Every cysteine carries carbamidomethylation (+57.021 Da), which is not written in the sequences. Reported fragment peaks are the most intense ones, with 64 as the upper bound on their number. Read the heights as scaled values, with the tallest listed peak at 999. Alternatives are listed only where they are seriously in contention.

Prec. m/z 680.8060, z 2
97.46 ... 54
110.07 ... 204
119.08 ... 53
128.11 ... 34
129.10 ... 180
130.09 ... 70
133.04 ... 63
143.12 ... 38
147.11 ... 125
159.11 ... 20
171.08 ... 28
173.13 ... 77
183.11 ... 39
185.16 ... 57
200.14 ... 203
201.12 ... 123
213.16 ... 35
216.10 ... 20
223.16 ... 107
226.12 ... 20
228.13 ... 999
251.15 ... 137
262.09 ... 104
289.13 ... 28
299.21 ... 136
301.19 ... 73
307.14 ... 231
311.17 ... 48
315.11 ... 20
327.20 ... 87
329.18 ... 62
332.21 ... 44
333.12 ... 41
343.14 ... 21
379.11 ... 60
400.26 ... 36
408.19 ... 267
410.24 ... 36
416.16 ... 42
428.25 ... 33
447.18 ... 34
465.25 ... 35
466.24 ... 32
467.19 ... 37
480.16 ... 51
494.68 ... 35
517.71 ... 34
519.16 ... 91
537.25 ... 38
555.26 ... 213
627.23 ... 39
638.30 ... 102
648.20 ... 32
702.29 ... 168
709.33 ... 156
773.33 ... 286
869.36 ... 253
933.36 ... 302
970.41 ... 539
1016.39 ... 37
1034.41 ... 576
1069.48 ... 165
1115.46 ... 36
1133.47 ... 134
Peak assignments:
y1 +K 147.11
y2 +C 307.14
y3 +T 408.19
y4 +F 555.26
y5 +M(ox) 702.29
y6 +A 773.33
y7 +C 933.36
y7++ 467.19
y8 +T 1034.41
y8++ 517.71
y9 +V 1133.47
b3 +GGI 228.13
b4 +V 327.20
b5 +T 428.25
y1-H2O 129.10
y1-NH3 130.09
y2-H2O 289.13
y4-H2O 537.25
y5-CH4SO 638.30
y6-CH4SO 709.33
y7-CH4SO 869.36
y8-CH4SO 970.41
y8-H2O 1016.39
y9-CH4SO 1069.48
y9-H2O 1115.46
b5-H2O 410.24
a3 200.14
a4 299.21
a5 400.26
internal VT-CO 173.13
internal VT-H2O 183.11
internal IV-CO 185.16
internal VT 201.12
internal IV 213.16
internal TC 262.09
internal TCA-H2O 315.11
internal TCA 333.12
internal CAM(ox) 379.11
internal TCAM(ox) 480.16
immonium C(cam) 133.04
Call: GGIVTCAM(ox)FTCK (very strong)
Monoisotopic mass: 1359.5985 Da | Precursor neutral mass: 1359.597 Da | Residues whose order the peaks leave open: G1-I3

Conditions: The study's record names Aedes aegypti and Dengue virus. Digestion protease: trypsin.